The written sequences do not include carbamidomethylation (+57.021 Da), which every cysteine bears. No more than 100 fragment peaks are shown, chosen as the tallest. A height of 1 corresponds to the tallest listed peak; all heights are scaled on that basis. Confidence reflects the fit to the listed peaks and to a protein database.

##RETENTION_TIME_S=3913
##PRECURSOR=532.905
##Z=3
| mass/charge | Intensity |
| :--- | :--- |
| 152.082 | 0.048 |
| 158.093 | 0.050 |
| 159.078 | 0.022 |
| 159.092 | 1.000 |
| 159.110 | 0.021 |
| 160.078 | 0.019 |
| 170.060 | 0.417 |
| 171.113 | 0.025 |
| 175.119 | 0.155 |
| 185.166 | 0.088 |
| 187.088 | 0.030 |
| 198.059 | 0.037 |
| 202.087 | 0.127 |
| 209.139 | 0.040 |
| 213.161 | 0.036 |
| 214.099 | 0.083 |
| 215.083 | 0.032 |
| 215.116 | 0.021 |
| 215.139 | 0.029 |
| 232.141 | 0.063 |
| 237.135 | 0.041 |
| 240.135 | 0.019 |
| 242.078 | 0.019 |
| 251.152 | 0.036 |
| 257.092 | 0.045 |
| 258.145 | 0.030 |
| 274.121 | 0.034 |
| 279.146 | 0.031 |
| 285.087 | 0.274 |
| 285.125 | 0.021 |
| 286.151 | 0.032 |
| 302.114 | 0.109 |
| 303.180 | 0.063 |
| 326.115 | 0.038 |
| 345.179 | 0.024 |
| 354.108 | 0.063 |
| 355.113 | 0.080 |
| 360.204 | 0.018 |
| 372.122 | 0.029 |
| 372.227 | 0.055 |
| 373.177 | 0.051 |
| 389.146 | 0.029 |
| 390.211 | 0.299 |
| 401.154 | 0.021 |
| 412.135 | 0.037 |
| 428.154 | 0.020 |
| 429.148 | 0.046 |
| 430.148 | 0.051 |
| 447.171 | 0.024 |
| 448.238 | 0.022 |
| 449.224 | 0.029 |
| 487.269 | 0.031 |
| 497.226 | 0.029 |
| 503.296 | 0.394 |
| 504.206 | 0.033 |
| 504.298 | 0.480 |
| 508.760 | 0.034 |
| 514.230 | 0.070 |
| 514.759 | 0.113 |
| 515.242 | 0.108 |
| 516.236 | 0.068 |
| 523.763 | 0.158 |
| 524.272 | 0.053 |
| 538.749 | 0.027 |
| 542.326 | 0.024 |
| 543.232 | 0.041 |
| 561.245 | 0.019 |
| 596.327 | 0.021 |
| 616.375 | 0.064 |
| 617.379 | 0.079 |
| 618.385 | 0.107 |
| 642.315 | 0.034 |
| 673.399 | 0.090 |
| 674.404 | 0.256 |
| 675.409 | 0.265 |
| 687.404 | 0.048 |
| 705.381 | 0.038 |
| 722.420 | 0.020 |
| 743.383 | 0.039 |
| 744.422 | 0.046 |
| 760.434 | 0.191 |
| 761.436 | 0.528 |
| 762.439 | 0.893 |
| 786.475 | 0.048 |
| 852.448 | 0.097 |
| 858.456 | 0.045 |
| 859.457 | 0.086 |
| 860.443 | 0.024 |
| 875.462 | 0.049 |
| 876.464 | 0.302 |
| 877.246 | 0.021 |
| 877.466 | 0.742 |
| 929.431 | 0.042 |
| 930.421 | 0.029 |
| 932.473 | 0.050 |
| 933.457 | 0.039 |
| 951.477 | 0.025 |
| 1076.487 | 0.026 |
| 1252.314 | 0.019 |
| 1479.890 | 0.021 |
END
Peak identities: 158.09 -> y(1)-NH3; 175.12 -> y(1); 448.24 -> y(3); 538.75 -> y(9)^2; 642.32 -> y(5); 929.43 -> y(8); 1076.49 -> y(9)
Best candidate: MM(+15.99)ELFGETGHLCR [tentative, 60%]; else M(+15.99)MELFGETGHLCR [doubtful, 30%]
Positional isomers that this scan does not fully resolve.
Protein's organism: Bombyx mori
Observed mass: 1595.693 Da

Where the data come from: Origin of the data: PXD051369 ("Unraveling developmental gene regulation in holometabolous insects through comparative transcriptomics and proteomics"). The sample is from Bombyx mori. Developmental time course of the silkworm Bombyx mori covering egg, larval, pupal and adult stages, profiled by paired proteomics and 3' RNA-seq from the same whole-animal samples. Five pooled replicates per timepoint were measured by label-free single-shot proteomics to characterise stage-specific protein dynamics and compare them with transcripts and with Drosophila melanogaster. Recorded for this sample: material: whole animal; time: pupa, day 3 post-pupation; stage: pupa. The digestion used trypsin. The fragmentation method was HCD, and the measurements were made on Orbitrap Exploris 480.